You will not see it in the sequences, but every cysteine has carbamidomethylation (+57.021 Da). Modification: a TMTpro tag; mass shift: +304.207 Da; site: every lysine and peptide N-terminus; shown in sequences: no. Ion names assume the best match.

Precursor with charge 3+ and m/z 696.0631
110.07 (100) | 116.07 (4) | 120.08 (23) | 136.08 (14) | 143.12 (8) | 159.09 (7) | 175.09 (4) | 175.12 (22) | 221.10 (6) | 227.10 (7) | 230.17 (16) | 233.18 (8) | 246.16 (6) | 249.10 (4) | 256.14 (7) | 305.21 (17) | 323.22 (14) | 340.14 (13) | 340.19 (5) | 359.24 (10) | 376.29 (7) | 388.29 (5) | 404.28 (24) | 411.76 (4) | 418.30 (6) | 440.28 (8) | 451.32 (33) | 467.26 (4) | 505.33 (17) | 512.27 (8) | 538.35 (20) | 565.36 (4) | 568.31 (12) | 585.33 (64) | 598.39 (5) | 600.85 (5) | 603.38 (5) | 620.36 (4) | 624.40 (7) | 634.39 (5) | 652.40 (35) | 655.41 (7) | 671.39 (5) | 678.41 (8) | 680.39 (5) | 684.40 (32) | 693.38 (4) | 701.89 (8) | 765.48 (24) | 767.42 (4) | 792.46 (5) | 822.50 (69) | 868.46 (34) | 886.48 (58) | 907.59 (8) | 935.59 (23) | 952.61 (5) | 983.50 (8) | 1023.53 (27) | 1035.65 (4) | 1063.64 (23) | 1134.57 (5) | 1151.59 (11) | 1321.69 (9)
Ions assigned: 110.07 [Imm-H], 120.08 [Imm-F], 159.09 [Imm-W], 175.12 [y_1+], 227.10 [internal-PE], 246.16 [y_2+], 305.21 [intact tag], 340.14 [internal-HW[Oxidation]], 340.19 [internal-PEL], 359.24 [y_3+], 376.29 [a_1+], 404.28 [b_1+], 505.33 [b_2+], 512.27 [y_8++], 568.31 [y_5-NH3+], 585.33 [y_5+], 600.85 [b_8++], 624.40 [a_3+], 634.39 [b_3-H2O+], 652.40 [b_3+], 684.40 [y_6+], 693.38 [b_9-NH3++], 701.89 [b_9++], 765.48 [b_4+], 822.50 [b_5+], 868.46 [y_7-H2O+], 886.48 [y_7+], 907.59 [a_6+], 935.59 [b_6+], 1023.53 [y_8+], 1035.65 [a_7+], 1063.64 [b_7+], 1134.57 [y_9-NH3+], 1151.59 [y_9+], 1321.69 [y_11+]
Candidate sequences: {"VTFLGLQHW[Oxidation]VPELAR": 0.90}
Chemical formula: C92[13C]7H153N23[15N]2O24; Calculated mass: 2085.1696 Da; Mass error: -1.0 ppm; Explained intensity: 76%; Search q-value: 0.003; Protein match: Lactadherin (MFGE8, Q08431); Protein positions: 93-107; Observed mass: 2085.167 Da; Order not fixed by the main ion series: P11-E12

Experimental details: Source organism: Homo sapiens. Enzymatic digestion was performed using trypsin. The measurements used Orbitrap Exploris 480 as the mass spectrometer and HCD for fragmentation.